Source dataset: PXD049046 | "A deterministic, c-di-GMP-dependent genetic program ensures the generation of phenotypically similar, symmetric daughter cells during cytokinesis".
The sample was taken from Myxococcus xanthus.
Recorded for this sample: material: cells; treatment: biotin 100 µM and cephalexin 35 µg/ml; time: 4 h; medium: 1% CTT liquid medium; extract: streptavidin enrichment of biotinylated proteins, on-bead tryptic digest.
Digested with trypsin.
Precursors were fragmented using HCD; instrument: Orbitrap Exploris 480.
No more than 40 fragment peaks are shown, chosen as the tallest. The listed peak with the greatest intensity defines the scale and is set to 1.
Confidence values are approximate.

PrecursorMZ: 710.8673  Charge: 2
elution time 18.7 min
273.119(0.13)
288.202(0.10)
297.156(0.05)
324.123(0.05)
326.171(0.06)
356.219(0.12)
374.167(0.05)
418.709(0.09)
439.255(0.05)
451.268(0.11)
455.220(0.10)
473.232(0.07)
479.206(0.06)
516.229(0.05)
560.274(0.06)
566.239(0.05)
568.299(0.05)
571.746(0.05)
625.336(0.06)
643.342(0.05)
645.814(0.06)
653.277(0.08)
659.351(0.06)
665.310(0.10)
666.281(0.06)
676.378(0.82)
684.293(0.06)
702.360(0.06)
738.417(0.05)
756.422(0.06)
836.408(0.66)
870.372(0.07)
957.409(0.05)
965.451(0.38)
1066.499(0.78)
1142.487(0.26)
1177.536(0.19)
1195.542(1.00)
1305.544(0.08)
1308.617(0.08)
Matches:
#1 VGASASVAIVSGQTSS	90%
Bonds covered: 5 of 15; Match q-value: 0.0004; From protein: Deoxyribose-phosphate aldolase (deoC, Q1D0G6); Position in protein: 209-224; Protein's organism: Myxococcus xanthus; Measured neutral mass: 1419.720 Da
Matched peaks: b4-H2O at 297.156, b6-H2O at 455.220, b6 at 473.232, y5 at 479.206, y6 at 566.239, b8-H2O at 625.336, b8 at 643.342, y7 at 665.310, p-NH3++ at 702.360, b9-H2O at 738.417, b9 at 756.422